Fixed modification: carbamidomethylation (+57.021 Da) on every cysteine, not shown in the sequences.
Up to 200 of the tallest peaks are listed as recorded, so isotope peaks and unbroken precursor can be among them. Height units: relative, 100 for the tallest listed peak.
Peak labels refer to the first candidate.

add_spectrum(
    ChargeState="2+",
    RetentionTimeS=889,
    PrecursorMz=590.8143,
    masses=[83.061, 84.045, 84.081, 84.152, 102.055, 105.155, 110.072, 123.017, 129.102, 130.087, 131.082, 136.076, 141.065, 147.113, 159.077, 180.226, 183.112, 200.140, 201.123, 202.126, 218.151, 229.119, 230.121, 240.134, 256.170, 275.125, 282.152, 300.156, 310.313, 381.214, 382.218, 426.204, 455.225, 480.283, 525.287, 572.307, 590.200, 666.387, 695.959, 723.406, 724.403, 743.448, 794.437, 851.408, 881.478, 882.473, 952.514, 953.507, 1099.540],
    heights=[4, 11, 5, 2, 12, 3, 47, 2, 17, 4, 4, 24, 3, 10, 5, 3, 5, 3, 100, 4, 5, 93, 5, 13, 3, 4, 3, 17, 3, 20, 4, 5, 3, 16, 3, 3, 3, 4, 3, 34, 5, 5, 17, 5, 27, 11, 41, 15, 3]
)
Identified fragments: 84.05 -> immonium E-H2O; 84.08 -> immonium K-NH3; 102.06 -> immonium E; 129.10 -> y1-H2O; 130.09 -> y1-NH3; 131.08 -> int. AS-CO; 136.08 -> immonium Y; 141.07 -> int. AS-H2O; 147.11 -> y1; 159.08 -> int. AS; 200.14 -> y2-H2O; 201.12 -> a2; 202.13 -> a2 iso1; 218.15 -> y2; 229.12 -> b2; 230.12 -> b2 iso1; 300.16 -> b3; 381.21 -> y3; 382.22 -> y3 iso1; 480.28 -> y4; 666.39 -> y6; 723.41 -> y7; 724.40 -> y7 iso1; 794.44 -> y8; 881.48 -> y9; 952.51 -> y10
Best match: VEASAGSVVYAK - high
Elemental formula: C52H85N13O18 | Calculated monoisotopic mass: 1179.6136 Da | Bonds covered: 9 of 11 | Order not shown by the fragments: V1-E2, S7-V8

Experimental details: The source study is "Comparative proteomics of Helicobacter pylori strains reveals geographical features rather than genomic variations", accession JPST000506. Experimental condition: organism: Helicobacter pylori. The peptides result from digestion with trypsin.